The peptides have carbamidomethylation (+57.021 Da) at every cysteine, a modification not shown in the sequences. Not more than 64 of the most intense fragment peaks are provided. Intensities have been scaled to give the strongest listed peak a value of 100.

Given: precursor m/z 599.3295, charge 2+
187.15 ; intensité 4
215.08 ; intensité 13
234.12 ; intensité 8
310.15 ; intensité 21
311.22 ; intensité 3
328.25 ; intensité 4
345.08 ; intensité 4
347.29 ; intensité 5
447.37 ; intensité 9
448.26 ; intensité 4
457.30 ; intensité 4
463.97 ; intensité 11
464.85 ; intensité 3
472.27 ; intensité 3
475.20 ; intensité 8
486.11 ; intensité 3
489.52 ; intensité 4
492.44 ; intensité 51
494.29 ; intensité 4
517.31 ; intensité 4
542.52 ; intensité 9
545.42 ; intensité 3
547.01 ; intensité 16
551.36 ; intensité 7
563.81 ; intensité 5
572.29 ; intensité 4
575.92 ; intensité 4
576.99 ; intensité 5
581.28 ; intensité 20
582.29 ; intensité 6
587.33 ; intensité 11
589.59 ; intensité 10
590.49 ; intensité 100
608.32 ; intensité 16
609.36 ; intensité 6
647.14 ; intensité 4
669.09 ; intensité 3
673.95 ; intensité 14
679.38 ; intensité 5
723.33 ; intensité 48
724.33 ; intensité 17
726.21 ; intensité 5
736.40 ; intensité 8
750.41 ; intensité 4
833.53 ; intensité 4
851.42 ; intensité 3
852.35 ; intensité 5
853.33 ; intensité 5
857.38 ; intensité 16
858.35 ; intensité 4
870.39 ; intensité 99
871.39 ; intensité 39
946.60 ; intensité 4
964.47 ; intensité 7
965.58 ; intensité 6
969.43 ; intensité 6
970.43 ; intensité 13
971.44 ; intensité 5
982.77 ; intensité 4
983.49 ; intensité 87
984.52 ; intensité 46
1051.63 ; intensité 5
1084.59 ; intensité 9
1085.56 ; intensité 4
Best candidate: LTIFDGGFISK (firm)
Formula: C57H88N12O16
Share of listed intensity explained: 73%
Bond coverage: 10 of 10
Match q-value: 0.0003
Observed mass: 1196.644 Da
Fragment annotation:
187.15 ; intensité 4 = a2+
215.08 ; intensité 13 = b2+
234.12 ; intensité 8 = y2+
310.15 ; intensité 21 = b3-H2O+
311.22 ; intensité 3 = n/a
328.25 ; intensité 4 = b3+
345.08 ; intensité 4 = n/a
347.29 ; intensité 5 = y3+
447.37 ; intensité 9 = a4+
448.26 ; intensité 4 = n/a
457.30 ; intensité 4 = b4-H2O+
463.97 ; intensité 11 = n/a
464.85 ; intensité 3 = n/a
472.27 ; intensité 3 = n/a
475.20 ; intensité 8 = b4+
486.11 ; intensité 3 = n/a
489.52 ; intensité 4 = n/a
492.44 ; intensité 51 = y9++
494.29 ; intensité 4 = y4+
517.31 ; intensité 4 = n/a
542.52 ; intensité 9 = n/a
545.42 ; intensité 3 = n/a
547.01 ; intensité 16 = n/a
551.36 ; intensité 7 = y5+
563.81 ; intensité 5 = n/a
572.29 ; intensité 4 = b5-H2O+
575.92 ; intensité 4 = n/a
576.99 ; intensité 5 = n/a
581.28 ; intensité 20 = n/a
582.29 ; intensité 6 = n/a
587.33 ; intensité 11 = n/a
589.59 ; intensité 10 = n/a
590.49 ; intensité 100 = precursor-H2O++
608.32 ; intensité 16 = y6+
609.36 ; intensité 6 = y6+ M+1
647.14 ; intensité 4 = n/a
669.09 ; intensité 3 = n/a
673.95 ; intensité 14 = n/a
679.38 ; intensité 5 = n/a
723.33 ; intensité 48 = y7+
724.33 ; intensité 17 = y7+ M+1
726.21 ; intensité 5 = n/a
736.40 ; intensité 8 = n/a
750.41 ; intensité 4 = n/a
833.53 ; intensité 4 = n/a
851.42 ; intensité 3 = b8+
852.35 ; intensité 5 = y8-H2O+
853.33 ; intensité 5 = n/a
857.38 ; intensité 16 = n/a
858.35 ; intensité 4 = n/a
870.39 ; intensité 99 = y8+
871.39 ; intensité 39 = y8+ M+1
946.60 ; intensité 4 = n/a
964.47 ; intensité 7 = b9+
965.58 ; intensité 6 = n/a
969.43 ; intensité 6 = n/a
970.43 ; intensité 13 = n/a
971.44 ; intensité 5 = n/a
982.77 ; intensité 4 = n/a
983.49 ; intensité 87 = y9+
984.52 ; intensité 46 = y9+ M+1
1051.63 ; intensité 5 = b10+
1084.59 ; intensité 9 = y10+
1085.56 ; intensité 4 = y10+ M+1

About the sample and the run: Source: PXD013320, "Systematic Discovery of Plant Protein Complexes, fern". Biological source: Ceratopteris richardii. The sample: run type: fraction series; material: frond extract; extract: native extract, size exclusion chromatography. Protease: trypsin. MS/MS acquired on Orbitrap Fusion. Fragment masses are of low resolution, good to about 0.5 m/z.